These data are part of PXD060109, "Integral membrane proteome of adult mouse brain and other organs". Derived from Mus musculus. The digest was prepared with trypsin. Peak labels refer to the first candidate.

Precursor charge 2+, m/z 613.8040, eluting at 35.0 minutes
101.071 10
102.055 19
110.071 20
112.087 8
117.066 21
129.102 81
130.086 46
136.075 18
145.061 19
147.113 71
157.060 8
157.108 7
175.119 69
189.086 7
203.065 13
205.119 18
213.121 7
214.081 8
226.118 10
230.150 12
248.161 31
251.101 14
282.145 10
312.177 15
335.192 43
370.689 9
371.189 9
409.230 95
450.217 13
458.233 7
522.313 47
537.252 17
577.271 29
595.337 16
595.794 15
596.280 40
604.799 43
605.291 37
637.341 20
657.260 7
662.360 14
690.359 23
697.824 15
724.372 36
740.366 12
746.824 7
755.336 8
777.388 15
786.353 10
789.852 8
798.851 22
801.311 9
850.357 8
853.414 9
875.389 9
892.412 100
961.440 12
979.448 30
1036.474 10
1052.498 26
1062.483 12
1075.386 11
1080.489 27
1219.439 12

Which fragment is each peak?
ion	m/z
b7+	892.412
y1-H2O+	129.102
y1+	147.113
y1-NH3+	130.086
y3+	335.192
prec-H2O++	604.799
prec-NH3++	605.291
y2+	248.161
b8+	979.448
b4+	577.271
b9+	1080.489
y9-H2O+	1052.498
b5+	690.359
immonium E	102.055
immonium Y	136.075
y5+	537.252
b6+	777.388
a5+	662.360
y4+	450.217
int(SD)	203.065
b9-H2O+	1062.483
b8-H2O+	961.440
y2-H2O+	230.150
immonium Q	101.071
b7-NH3+	875.389
immonium R-NH3	112.087
int(ST)	189.086

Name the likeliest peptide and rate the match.
REYQLSDSTK (confidence 0.99)

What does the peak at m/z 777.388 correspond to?
The identity of the m/z 777.388 peak is b6+: the first 6 residues (REYQLS), charge 1+.

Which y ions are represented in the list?
y1, y2, y3, y4 and y5.

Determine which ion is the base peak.
mz=892.412; ion=b7+; description=the first 7 residues (REYQLSD), charge 1+